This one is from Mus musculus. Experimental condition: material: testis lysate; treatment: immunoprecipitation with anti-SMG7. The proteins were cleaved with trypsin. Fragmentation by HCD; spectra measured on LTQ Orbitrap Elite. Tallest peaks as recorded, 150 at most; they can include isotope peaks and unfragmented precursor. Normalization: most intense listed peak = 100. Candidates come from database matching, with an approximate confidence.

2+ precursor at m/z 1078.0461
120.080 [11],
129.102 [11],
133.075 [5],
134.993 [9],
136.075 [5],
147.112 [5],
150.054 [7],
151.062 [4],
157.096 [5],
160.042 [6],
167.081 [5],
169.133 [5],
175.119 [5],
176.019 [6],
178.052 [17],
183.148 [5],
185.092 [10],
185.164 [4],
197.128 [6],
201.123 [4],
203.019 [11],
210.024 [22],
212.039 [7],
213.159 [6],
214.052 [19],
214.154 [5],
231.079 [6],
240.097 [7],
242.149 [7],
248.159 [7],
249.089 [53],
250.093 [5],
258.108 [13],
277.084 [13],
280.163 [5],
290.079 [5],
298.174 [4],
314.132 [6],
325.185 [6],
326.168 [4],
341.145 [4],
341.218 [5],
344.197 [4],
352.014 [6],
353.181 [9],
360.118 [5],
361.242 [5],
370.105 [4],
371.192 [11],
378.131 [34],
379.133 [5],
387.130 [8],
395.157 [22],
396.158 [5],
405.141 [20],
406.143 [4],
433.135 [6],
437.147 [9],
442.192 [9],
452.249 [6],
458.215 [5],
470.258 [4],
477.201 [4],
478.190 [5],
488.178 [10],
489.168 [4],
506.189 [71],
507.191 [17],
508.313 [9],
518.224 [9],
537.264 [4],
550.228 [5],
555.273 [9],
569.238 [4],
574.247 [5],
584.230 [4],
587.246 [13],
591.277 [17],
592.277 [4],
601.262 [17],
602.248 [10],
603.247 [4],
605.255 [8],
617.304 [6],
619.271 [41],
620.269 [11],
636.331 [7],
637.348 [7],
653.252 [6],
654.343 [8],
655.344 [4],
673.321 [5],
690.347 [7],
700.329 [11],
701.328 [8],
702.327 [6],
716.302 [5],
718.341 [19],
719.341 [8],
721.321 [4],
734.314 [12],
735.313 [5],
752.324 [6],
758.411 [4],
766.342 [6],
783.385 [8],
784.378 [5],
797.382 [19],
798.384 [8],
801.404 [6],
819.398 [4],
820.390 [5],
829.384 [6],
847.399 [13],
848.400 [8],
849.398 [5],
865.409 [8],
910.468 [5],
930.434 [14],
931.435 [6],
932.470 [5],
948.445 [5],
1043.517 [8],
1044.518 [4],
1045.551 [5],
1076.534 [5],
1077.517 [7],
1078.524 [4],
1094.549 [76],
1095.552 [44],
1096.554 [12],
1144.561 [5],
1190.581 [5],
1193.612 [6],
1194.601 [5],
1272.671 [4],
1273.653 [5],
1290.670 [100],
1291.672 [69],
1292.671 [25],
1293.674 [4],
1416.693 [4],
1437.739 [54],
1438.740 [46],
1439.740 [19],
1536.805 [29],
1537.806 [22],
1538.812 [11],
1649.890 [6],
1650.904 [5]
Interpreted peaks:
y(1) +K: 147.11
y(2) +T: 248.16
y(3) +L: 361.24
y(4) +F: 508.31
y(5) +E: 637.35
y(6) +C[Carbamidomethyl]: 797.38
y(7) +I: 910.47
y(9) +PS: 1094.55
y(10) +V: 1193.61
y(11) +P: 1290.67
y(12) +F: 1437.74
y(13) +V: 1536.81
y(14) +I: 1649.89
b(2) +TM[Oxidation]: 249.09
b(3) +E: 378.13
b(4) +Q: 506.19
b(5) +I: 619.27
b(6) +V: 718.34
b(7) +F: 865.41
y(1)-H2O: 129.10
y(11)-H2O: 1272.67
y(11)-NH3: 1273.65
b(2)-CH4SO: 185.09
b(2)-H2O: 231.08
b(3)-CH4SO: 314.13
b(3)-H2O: 360.12
b(4)-CH4SO: 442.19
b(4)-H2O: 488.18
b(4)-NH3: 489.17
b(5)-CH4SO: 555.27
b(5)-H2O: 601.26
b(5)-NH3: 602.25
b(6)-CH4SO: 654.34
b(6)-H2O: 700.33
b(7)-H2O: 847.40
b(9)-H2O: 1043.52
a(4): 478.19
a(5): 591.28
a(6): 690.35
internal PV-CO: 169.13
internal IV-CO: 185.16
internal PV: 197.13
internal SI: 201.12
internal IV: 213.16
internal QI-CO: 214.15
internal EQ-H2O: 240.10
internal QI: 242.15
internal EQ: 258.11
internal M[Oxidation]E: 277.08
internal PSI-H2O: 280.16
internal C[Carbamidomethyl]E: 290.08
internal PSI: 298.17
internal QIV: 341.22
internal VFP: 344.20
internal EQI-H2O: 353.18
internal EQI: 371.19
internal M[Oxidation]EQ-H2O: 387.13
internal M[Oxidation]EQ: 405.14
internal C[Carbamidomethyl]EF: 437.15
internal EQIV: 470.26
internal M[Oxidation]EQI: 518.22
internal IC[Carbamidomethyl]EF: 550.23
internal PSIC[Carbamidomethyl]E: 587.25
internal PSIC[Carbamidomethyl]EF: 734.31
imm. F: 120.08
b(2) 13C: 250.09
b(3) 13C: 379.13
internal M[Oxidation]EQ 13C: 406.14
b(4) 13C: 507.19
a(5) 13C: 592.28
b(5)-NH3 13C: 603.25
b(5) 13C: 620.27
b(6)-CH4SO 13C: 655.34
b(6)-H2O 13C: 701.33
b(6)-H2O 13C2: 702.33
b(6) 13C: 719.34
internal PSIC[Carbamidomethyl]EF 13C: 735.31
y(6) 13C: 798.38
b(7)-H2O 13C: 848.40
b(7)-H2O 13C2: 849.40
b(9)-H2O 13C: 1044.52
y(9) 13C: 1095.55
y(9) 13C2: 1096.55
y(11) 13C: 1291.67
y(11) 13C2: 1292.67
y(11) 13C3: 1293.67
y(12) 13C: 1438.74
y(12) 13C2: 1439.74
y(13) 13C: 1537.81
y(13) 13C2: 1538.81
y(14) 13C: 1650.90
Peptide candidates:
  TM[Oxidation]EQIVFPVPSIC[Carbamidomethyl]EFLTK, probability 99%
Elemental formula: C98H155N21O29S2
Error: +1.6 ppm
Matched intensity: 77%
Bond coverage: 15 of 17
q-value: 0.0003
Source protein: Inositol 1,4,5-trisphosphate-gated calcium channel ITPR1 (Itpr1, P11881)
Taxon: Mus musculus
Precursor neutral mass: 2154.078 Da